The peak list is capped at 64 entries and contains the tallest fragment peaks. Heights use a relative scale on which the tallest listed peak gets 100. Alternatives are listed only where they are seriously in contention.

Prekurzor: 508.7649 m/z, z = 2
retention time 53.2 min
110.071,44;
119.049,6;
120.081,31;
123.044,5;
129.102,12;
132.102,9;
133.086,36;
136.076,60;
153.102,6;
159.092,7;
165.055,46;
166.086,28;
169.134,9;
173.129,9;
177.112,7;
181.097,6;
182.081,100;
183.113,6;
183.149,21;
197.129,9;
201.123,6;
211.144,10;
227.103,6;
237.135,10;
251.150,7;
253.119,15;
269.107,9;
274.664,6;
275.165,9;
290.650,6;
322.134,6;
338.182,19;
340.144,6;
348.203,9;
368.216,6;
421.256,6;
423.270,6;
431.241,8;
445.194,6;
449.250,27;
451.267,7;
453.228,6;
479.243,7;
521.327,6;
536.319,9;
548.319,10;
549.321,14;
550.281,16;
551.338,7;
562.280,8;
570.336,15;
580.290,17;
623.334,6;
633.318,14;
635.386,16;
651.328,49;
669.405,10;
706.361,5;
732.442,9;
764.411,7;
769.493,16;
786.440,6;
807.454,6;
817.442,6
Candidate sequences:
1) TPLHMAIAY - 0.99
Error: -0.8 ppm
Matched intensity: 52%
Bond coverage: 5 of 8
Neutral mass: 1015.515 Da
Assigned peaks: 110.071 -> immonium H; 136.076 -> immonium Y; 181.097 -> b2-18; 182.081 -> y1; 183.149 -> internal-PL-28; 211.144 -> internal-PL; 251.150 -> internal-LH; 253.119 -> y2; 269.107 -> internal-HM; 290.650 -> b5^2; 340.144 -> internal-HMA; 348.203 -> internal-PLH; 421.256 -> a4; 431.241 -> b4-18; 449.250 -> b4; 453.228 -> internal-LHMA; 479.243 -> internal-PLHM; 550.281 -> internal-PLHMA; 562.280 -> b5-18; 580.290 -> b5; 623.334 -> a6; 633.318 -> b6-18; 651.328 -> b6; 764.411 -> b7; 817.442 -> b8-18

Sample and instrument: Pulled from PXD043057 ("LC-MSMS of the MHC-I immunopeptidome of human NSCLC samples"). The sample comes from Homo sapiens. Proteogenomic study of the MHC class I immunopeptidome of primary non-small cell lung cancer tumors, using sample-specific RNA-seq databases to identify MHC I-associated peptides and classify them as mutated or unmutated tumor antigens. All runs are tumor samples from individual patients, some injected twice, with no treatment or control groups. Sample conditions: material: lung tumor tissue; clinical group: non-small cell lung carcinoma; extract: MHC class I immunoprecipitation (W6/32), eluted peptides. Which protease was used? None; the peptides were measured undigested. The measurements were made on orbitrap.